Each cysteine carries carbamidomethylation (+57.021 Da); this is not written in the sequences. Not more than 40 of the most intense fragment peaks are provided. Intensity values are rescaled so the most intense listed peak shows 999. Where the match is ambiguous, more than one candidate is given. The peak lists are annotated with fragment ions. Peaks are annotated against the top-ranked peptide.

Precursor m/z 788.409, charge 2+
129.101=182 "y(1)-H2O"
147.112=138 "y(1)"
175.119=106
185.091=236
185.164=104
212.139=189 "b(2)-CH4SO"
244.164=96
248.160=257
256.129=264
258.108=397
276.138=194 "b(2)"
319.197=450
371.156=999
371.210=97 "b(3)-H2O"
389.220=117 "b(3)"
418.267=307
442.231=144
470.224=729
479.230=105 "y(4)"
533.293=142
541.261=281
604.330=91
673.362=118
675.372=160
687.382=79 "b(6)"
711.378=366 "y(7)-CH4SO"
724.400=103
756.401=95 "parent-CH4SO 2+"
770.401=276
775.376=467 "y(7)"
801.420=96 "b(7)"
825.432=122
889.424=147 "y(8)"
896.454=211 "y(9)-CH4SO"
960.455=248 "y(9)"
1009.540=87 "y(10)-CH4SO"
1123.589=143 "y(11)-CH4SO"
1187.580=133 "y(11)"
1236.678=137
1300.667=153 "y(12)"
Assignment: M[Oxidation]KLNLANPQAGM[Oxidation]QK (strong, 90%)
Modifications: oxidation on M1 and oxidation on M12 | Formula: C65H114N20O21S2 | Theoretical neutral mass: 1574.7909 Da | Share of listed intensity explained: 37% | Cleavages seen: 7 of 13 | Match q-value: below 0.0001 | From protein: Ribosomal protein RPS6 (TGRH88_009220, A0A7J6KCE7) | Location: 59-72 | Species: Toxoplasma gondii | Observed mass: 1574.803 Da | Stretches of unproven order: M1-K2, N4-L5, P8-A10, G11-Q13

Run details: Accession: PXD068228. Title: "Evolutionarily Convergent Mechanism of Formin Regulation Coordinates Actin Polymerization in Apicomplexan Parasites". Organism of origin: Toxoplasma gondii ME49. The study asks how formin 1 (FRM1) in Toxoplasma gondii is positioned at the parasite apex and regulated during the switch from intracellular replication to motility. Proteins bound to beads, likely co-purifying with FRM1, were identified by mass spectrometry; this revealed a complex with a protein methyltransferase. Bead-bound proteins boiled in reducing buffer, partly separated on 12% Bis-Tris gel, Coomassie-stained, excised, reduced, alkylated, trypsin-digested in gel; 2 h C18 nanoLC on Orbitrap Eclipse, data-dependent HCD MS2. Sample conditions: strain: ME49; extract: in-gel tryptic digest. The protease here was trypsin. The instrument used was Orbitrap Eclipse.